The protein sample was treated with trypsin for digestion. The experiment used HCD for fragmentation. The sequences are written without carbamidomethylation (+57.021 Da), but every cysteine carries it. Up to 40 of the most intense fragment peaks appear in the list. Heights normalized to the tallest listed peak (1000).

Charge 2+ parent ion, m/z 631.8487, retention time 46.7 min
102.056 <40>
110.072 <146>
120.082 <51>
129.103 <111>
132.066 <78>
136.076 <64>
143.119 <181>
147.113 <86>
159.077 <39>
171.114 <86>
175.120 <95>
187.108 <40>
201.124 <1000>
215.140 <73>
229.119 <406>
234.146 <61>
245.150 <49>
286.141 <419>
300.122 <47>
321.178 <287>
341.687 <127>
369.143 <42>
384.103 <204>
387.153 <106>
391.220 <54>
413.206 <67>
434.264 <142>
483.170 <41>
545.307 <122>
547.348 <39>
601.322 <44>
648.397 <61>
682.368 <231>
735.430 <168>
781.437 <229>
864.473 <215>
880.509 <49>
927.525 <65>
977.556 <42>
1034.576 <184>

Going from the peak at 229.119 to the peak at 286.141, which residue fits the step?
A difference of 57.022 is observed; it matches glycine (G), residue mass 57.021.

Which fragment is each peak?
102.056	E immonium
129.103	y(1)-H2O
143.119	LG-CO internal
147.113	y(1)
171.114	LG internal
201.124	a(2)
215.140	TL internal
229.119	b(2)
234.146	y(2)
286.141	b(3)
321.178	y(3)
434.264	y(4)
547.348	y(5)
648.397	y(6)
735.430	y(7)
864.473	y(8)
977.556	y(9)
1034.576	y(10)

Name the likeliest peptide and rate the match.
DLGLESTLISSK
Match probability: 99%
Alternative assignments: none

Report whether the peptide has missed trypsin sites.
None were missed.

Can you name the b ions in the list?
b2 and b3.

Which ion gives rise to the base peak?
The identity of the m/z 201.124 peak is a(2): the first 2 residues (DL), charge 1+, minus CO.